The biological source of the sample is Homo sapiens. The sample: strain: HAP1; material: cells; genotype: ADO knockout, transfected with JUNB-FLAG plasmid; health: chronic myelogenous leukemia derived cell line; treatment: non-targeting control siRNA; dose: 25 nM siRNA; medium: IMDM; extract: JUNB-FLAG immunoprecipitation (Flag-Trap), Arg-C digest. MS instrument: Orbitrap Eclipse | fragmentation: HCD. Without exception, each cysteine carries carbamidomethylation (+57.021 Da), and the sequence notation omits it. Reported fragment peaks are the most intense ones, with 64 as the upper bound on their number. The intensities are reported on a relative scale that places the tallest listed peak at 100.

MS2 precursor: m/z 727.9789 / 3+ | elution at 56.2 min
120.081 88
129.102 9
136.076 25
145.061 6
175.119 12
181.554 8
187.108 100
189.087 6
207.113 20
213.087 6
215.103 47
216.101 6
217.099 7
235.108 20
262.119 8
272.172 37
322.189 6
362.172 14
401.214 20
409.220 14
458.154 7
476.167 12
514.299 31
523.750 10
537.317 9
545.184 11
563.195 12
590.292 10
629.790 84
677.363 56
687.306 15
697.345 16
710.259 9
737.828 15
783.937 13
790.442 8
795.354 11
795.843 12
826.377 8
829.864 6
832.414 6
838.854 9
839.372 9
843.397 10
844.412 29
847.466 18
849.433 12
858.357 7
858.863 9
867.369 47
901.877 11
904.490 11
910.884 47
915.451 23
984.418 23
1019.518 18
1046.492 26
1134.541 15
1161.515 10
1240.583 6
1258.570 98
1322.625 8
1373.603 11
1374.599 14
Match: DVFSGSDTDPDMAFCKSFR (99%)
Modifications: only the fixed ones
Chemical formula: C93H136N24O33S2
Error: +0.3 ppm
Precursor neutral mass: 2180.915 Da
Assignments: y1 175.119 | y2 322.189 | y3 409.220 | y4 537.317 | y5 697.345 | y6 844.412 | y7 915.451 | y8 1046.492 | y8²⁺ 523.750 | y9 1161.515 | y10 1258.570 | y10²⁺ 629.790 | y11 1373.603 | y11²⁺ 687.306 | y12²⁺ 737.828 | y14²⁺ 838.854 | y15²⁺ 867.369 | y16²⁺ 910.884 | y17²⁺ 984.418 | b2 215.103 | b3 362.172 | y15-H2O²⁺ 858.357 | y15-NH3²⁺ 858.863 | y16-H2O²⁺ 901.877 | a2 187.108 | internal-SG 145.061 | internal-FS-CO 207.113 | internal-DP 213.087 | internal-FS-H2O 217.099 | internal-FS 235.108 | F immonium 120.081 | y11+i 1374.599